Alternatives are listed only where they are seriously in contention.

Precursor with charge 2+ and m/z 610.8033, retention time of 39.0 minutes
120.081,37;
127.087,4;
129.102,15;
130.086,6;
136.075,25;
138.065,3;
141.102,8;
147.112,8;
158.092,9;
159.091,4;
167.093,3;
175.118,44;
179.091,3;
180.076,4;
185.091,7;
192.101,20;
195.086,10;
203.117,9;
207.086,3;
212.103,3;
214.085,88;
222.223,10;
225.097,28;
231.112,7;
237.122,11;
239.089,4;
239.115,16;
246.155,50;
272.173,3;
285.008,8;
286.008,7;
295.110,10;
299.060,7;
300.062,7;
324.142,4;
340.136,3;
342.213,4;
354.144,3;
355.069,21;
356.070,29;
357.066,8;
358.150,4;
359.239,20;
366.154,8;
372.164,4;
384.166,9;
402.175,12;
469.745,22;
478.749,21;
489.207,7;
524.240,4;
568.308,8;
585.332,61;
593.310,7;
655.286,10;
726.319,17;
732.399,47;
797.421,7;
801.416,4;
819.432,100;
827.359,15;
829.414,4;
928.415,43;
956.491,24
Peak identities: 120.081 [Imm-F] | 136.075 [Imm-Y] | 158.092 [y1-NH3] | 175.118 [y1] | 207.086 [int HS-H2O] | 225.097 [int HS] | 237.122 [a2] | 342.213 [y3-NH3] | 359.239 [y3] | 372.164 [int HSF] | 384.166 [b3-H2O] | 402.175 [b3] | 469.745 [y8-H2O^2] | 478.749 [y8^2] | 489.207 [b4] | 568.308 [y5-NH3] | 585.332 [y5] | 732.399 [y6] | 801.416 [y7-H2O] | 819.432 [y7] | 956.491 [y8]
Candidates:
1. YTHSFPEALR - 99%
Molecular formula: C56H81N15O16
Monoisotopic mass: 1219.5986 Da
Bond coverage: 6 of 9
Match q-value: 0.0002
Source protein: NAD kinase 2, mitochondrial (Nadk2, Q8C5H8)
Organism: Mus musculus
Neutral mass: 1219.592 Da
Order not shown by the fragments: Y1-T2, P6-E7, A8-L9
Probably mixed in: FM[Oxidation]TTAMYDAR [z=2] - 246.155 [y2] | 295.110 [b2] | 524.240 [y4] | 655.286 [y5] | 726.319 [y6] | 928.415 [y8]

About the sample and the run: The sample derives from Mus musculus. Conditions of this sample: material: male germ cells; fraction: fraction 3. The protein sample was treated with trypsin for digestion. Acquisition details: instrument Q Exactive HF, fragmentation HCD.